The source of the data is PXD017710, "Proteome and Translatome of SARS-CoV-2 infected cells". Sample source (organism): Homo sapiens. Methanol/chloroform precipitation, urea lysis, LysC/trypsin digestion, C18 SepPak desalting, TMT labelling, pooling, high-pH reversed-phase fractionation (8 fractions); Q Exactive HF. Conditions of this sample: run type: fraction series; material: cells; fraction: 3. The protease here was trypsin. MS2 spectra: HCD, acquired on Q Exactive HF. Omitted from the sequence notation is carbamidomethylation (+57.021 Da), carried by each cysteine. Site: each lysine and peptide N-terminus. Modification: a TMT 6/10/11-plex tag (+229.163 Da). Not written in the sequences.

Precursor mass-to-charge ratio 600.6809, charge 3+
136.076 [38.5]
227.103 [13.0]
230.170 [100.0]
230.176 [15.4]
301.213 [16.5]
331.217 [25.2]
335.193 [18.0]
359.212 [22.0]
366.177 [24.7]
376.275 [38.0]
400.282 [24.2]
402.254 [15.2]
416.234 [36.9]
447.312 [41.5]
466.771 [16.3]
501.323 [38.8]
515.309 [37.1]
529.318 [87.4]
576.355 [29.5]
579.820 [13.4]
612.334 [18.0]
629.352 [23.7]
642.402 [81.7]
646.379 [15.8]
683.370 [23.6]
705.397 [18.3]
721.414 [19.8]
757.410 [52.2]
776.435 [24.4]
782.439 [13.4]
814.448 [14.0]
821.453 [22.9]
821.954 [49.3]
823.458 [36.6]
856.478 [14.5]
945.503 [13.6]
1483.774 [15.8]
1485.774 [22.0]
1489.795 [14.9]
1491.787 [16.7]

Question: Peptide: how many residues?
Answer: The peptide is 12 residues long.

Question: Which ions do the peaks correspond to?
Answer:
- y1 +K, 376.275
- y2 +A, 447.312
- y3 +E, 576.355
- y4 +E, 705.397
- y5 +A, 776.435
- y6 2+ +R, 466.771
- y8 2+ +PE, 579.820
- y11 2+ +GIL, 721.414
- b1 +E, 359.212
- b2 +G, 416.234
- b3 +I, 529.318
- b4 +L, 642.402
- a1, 331.217
- a3, 501.323
- internal-PE, 227.103
- whole tag, 230.170

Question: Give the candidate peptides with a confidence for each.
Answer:
1. EGILPERAEEAK (99%)